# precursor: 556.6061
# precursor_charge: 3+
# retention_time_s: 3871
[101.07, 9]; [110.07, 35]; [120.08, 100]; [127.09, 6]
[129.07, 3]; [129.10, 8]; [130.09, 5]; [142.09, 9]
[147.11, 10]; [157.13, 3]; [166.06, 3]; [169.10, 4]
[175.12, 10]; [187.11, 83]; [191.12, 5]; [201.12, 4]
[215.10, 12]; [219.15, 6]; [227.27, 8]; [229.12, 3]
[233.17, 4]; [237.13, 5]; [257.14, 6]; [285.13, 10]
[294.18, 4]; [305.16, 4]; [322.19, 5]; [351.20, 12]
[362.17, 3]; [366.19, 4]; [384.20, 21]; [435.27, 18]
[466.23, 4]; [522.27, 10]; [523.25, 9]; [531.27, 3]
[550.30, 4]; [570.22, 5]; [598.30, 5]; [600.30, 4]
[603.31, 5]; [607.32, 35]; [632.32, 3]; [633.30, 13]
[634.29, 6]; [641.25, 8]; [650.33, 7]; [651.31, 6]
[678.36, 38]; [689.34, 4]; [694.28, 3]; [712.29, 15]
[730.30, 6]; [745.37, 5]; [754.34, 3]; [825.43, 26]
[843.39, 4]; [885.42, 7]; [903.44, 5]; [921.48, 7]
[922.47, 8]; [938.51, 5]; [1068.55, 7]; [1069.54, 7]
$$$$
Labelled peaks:
ion	m/z
y1	175.12
y2	322.19
y3	435.27
y4	550.30
y5	607.32
y6	678.36
y7	825.43
y8	938.51
b2	129.07
b9	730.30
b10	843.39
y2-NH3	305.16
y8-NH3	921.48
b7-H2O	570.22
b8-H2O	641.25
b9-H2O	712.29
a2	101.07
internal DL-CO	201.12
internal DL	229.12
imm. F	120.08
Possible identities: {"AGTGGDEAALFAGDLFR": "99%"}
Modified residues: none
Elemental formula: C73H110N20O25
Error: +0.8 ppm
Bond coverage: 9 of 16
Order not fixed by the main ion series: A1-G2, T3-A9
Likely interfering peptide: DVFVHFSAIQGNGFK (3+), giving y1 147.11, b2 215.10, y2 294.18, y3 351.20, b3 362.17, y5 522.27, b5 598.30, y6 650.33, b6 745.37, b8 903.44, y10 1068.55

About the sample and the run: Digest: trypsin. MS/MS fragmentation: HCD.